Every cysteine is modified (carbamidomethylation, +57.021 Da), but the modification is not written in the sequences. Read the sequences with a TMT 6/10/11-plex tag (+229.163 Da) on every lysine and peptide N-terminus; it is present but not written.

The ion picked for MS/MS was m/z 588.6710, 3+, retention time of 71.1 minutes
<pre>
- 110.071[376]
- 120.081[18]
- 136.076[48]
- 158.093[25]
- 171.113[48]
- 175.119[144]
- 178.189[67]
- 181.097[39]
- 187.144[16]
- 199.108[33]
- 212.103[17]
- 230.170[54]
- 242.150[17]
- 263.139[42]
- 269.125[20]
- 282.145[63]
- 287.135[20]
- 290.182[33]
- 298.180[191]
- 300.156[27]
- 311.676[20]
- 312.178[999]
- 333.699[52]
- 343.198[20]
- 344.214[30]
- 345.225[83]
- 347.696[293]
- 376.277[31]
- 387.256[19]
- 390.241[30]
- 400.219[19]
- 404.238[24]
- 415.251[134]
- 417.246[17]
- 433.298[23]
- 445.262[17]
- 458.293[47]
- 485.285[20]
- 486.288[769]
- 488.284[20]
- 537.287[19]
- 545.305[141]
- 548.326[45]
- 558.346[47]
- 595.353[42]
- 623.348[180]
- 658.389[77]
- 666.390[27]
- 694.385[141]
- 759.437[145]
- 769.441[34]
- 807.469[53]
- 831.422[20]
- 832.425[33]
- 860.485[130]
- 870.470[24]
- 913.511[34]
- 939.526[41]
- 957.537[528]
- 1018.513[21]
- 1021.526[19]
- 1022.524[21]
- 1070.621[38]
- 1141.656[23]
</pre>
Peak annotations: 175.119 = y1, 417.246 = y3, 488.284 = y4, 545.305 = y5, 658.389 = y6, 759.437 = y7, 860.485 = y8, 957.537 = y9, 1070.621 = y10, 1141.656 = y11, 344.214 = b1, 415.251 = b2, 486.288 = b3, 623.348 = b4, 312.178 = b4++, 694.385 = b5, 347.696 = b5++, 807.469 = b6, 404.238 = b6++, 158.093 = y1-NH3, 287.135 = y2-NH3, 400.219 = y3-NH3, 939.526 = y9-H2O, 387.256 = a2, 458.293 = a3, 595.353 = a4, 666.390 = a5, 171.113 = int LG, 181.097 = int PT-H2O, 199.108 = int PT, 242.150 = int LGA, 282.145 = int PTT-H2O, 300.156 = int PTT, 343.198 = int TLGA, 110.071 = Imm-H, 230.170 = intact tag
Top hit: NAAHALPTTLGALER
Conf.: 99%
Mods: only the fixed ones
Formula: C74[13C]4H131N22[15N]O23
Calculated mass: 1762.9893 Da
Error: +1.1 ppm
Matched intensity: 82%
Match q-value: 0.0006
Protein match: Procollagen galactosyltransferase 1 (COLGALT1, Q8NBJ5)
Protein positions: 62-76
Taxon: Homo sapiens
Precursor neutral mass: 1762.991 Da

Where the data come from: This sample is of Homo sapiens origin. Digestion was done with trypsin. Acquired on Q Exactive with HCD.